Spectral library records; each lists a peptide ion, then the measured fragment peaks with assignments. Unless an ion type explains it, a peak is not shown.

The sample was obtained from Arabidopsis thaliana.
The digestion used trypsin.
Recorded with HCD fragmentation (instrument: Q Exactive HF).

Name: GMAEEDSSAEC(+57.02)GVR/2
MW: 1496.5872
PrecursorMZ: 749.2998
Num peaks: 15
161.0748 472 a2
173.0922 190 internal AE-CO
175.1199 209 y1
189.0692 731 b2
201.0874 459 internal AE
260.1072 531 b3
491.2412 226 y4
620.2793 434 y5
691.3260 223 y6
778.3571 285 y7
865.3854 739 y8
980.4132 999 y9
1109.4607 753 y10
1238.4924 556 y11
1309.5266 157 y12
Match confidence: 99%